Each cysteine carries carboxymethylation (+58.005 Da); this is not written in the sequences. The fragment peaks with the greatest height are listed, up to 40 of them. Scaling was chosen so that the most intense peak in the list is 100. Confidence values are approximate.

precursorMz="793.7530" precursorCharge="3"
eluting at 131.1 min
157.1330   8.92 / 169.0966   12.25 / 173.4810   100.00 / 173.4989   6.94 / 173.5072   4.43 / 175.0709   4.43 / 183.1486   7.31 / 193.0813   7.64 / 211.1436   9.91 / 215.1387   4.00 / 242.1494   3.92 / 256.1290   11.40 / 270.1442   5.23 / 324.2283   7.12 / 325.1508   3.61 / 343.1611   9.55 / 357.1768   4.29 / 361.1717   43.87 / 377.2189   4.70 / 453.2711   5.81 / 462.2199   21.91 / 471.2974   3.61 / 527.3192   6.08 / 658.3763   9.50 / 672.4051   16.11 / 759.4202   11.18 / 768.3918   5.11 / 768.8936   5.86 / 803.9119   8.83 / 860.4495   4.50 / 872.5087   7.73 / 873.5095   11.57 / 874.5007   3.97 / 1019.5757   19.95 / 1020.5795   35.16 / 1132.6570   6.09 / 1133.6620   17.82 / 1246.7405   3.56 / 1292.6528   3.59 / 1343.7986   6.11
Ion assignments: 193.0813 [y2 +SS], 361.1717 [y4 +PA], 462.2199 [y5 +T], 242.1494 [b3 +ALG], 1292.6528 [b12], 768.3918 [b14²⁺ +KD], 803.9119 [b15²⁺ +A], 860.4495 [b16²⁺ +L], 175.0709 [y2-H2O], 343.1611 [y4-H2O], 157.1330 [a2], 256.1290 [PAS internal], 270.1442 [TPA internal], 357.1768 [TPAS internal], 768.8936 [b14²⁺ iso1]
Interpretation: ALGYETASWSLIKDALVVTPASS
Posterior probability: 0.90
Competing matches: none
Modifications: none | Elemental formula: C108H171N25O35 | Calculated mass: 2378.2369 Da | Bond coverage: 8 of 22 | Organism: Sus scrofa | Neutral mass: 2378.237 Da | Residues whose order the peaks leave open: A1-G3, Y4-I12, K13-D14, P20-A21

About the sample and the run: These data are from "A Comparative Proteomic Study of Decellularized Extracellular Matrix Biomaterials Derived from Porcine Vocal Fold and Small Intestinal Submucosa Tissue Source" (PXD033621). The biological material was derived from Sus scrofa. Proteins were proteolysed with trypsin. Which instrument? Orbitrap Fusion.